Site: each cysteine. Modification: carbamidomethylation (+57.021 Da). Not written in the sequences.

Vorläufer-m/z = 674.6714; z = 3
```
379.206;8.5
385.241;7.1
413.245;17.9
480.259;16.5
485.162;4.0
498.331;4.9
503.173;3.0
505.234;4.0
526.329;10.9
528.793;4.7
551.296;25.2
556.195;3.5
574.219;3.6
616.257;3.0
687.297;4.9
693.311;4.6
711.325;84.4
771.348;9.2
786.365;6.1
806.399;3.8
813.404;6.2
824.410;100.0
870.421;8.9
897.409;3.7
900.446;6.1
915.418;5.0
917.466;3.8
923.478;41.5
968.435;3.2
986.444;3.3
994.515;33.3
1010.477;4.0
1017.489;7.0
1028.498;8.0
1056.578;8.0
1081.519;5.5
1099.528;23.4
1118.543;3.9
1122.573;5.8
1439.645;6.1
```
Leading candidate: LAEVIGDDSQAVICATGFR
Probability: 99%
Next best: none close
Mods: only the fixed ones
Formula: C86H140N24O30S
Theoretical neutral mass: 2020.9888 Da
Precursor mass error: +1.8 ppm
Intensity explained: 81%
Bond coverage: 12 of 18
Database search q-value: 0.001
Protein match: Uncharacterized protein At2g34460, chloroplastic (At2g34460, Q8H124)
Residues: 107-125
Protein's organism: Arabidopsis thaliana
Precursor neutral mass: 2020.992 Da
Stretches of unproven order: L1-V4, G17-R19
Annotation:
y3: 379.206
b4: 413.245
y4: 480.259
a5: 498.331
b5: 526.329
y5: 551.296
y6-H2O: 693.311
y6: 711.325
y7-H2O: 806.399
b8: 813.404
y7: 824.410
b9: 900.446
y8: 923.478
y9: 994.515
b10-H2O: 1010.477
b10: 1028.498
b11-H2O: 1081.519
b11: 1099.528
y10: 1122.573
y13: 1439.645

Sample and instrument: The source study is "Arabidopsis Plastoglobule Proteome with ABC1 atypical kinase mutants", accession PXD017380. Sample source (organism): Arabidopsis thaliana. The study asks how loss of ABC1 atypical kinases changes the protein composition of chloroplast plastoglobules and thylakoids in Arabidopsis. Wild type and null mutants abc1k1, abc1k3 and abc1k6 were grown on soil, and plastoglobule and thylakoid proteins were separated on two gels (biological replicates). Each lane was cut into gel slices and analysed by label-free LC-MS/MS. Sample details: strain: Col-0; time: 2.5 weeks growth; medium: soil, 16 hour photoperiod. The peptides come from proteins digested with trypsin. MS instrument: Q Exactive.